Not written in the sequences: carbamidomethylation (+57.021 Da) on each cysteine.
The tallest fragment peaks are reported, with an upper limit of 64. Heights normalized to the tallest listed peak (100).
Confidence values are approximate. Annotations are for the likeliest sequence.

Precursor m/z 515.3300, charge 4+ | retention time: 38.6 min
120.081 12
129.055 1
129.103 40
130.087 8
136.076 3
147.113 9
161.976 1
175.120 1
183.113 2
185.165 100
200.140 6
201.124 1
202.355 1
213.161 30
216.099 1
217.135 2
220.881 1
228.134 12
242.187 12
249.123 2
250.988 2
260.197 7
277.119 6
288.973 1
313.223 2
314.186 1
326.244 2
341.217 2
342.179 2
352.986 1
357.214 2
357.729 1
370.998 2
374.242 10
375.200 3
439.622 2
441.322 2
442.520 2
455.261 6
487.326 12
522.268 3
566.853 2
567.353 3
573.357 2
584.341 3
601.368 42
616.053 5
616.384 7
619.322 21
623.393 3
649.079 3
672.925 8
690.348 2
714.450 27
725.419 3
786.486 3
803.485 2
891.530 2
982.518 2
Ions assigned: y1 (147.113) | y2 (260.197) | y3 (374.242) | y4 (487.326) | y5 (601.368) | y6 (714.450) | y6^2+ (357.729) | y16^3+ (616.053) | y17^3+ (649.079) | b2 (213.161) | b3 (326.244) | b11^2+ (623.393) | b12^2+ (672.925) | b14^2+ (786.486) | y1-H2O (129.103) | y1-NH3 (130.087) | y2-H2O (242.187) | y3-NH3 (357.214) | y5-NH3 (584.341) | a2 (185.165) | int(KA) (200.140) | int(IN) (228.134) | int(LKA) (313.223) | int(INI) (341.217) | int(NIN) (342.179) | int(LKAK) (441.322) | int(ININ) (455.261) | y16^3+ 13C (616.384)
Candidate peptides:
1. LVLKAKGIRHEVININLK: confident, 99%
Molecular formula: C94H168N28O23
Calculated mass: 2057.2837 Da
Precursor mass error: +3.5 ppm
Intensity explained: 80%
Observed mass: 2057.291 Da

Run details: The sample material stems from Homo sapiens. Protein digestion was performed with trypsin. Fragmented by HCD.